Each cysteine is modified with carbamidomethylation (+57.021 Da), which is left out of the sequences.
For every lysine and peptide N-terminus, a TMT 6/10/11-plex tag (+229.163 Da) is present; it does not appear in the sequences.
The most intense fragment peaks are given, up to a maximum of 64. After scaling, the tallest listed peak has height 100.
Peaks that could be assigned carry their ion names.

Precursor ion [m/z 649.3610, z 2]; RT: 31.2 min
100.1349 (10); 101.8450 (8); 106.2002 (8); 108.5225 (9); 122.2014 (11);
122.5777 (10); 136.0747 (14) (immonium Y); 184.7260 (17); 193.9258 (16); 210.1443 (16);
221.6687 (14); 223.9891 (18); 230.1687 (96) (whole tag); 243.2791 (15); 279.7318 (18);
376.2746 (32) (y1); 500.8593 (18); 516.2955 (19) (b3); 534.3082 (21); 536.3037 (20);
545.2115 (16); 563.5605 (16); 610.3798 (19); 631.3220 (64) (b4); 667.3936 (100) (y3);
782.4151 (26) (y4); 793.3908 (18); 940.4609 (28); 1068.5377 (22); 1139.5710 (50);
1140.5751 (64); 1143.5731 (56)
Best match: ANTDYQK
Probability: 0.85
Theoretical neutral mass: 1296.7080 Da | Intensity explained: 40% | Backbone bonds with an ion: 3 of 6 | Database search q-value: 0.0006 | Species: Felis catus

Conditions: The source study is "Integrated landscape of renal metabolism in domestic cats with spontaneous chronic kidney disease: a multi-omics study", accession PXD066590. Sampled organism(s): Felis catus. Conditions of this sample: material: kidney cortex. Digestion protease: trypsin. Instrument = Orbitrap Fusion Lumos.